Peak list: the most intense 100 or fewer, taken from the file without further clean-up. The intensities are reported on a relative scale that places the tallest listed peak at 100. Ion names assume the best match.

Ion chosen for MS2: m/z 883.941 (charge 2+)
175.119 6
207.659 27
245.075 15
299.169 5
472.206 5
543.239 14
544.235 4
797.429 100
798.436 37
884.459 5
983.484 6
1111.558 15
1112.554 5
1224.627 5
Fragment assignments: 175.119 y1 +R, 797.429 y6, 983.484 y8 +AD, 1111.558 y9 +Q, 1224.627 y10 +L, 245.075 b2 +DE, 472.206 b4 +LN, 543.239 b5 +A, 299.169 LNA internal, 798.436 y6+i, 1112.554 y9+i
Best candidate: DELNALQADPPEWLR (99%)
Modified residues: none
Elemental formula: C78H119N21O26
Monoisotopic mass: 1765.8635 Da
Backbone bonds with an ion: 7 of 14
Taxon: Amycolatopsis mediterranei
Precursor neutral mass: 1765.867 Da

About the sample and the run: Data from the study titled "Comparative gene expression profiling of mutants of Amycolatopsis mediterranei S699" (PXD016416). Organism of origin: Amycolatopsis mediterranei S699. Conditions of this sample: material: cells. Digestion protease: trypsin. Data acquired on Q Exactive.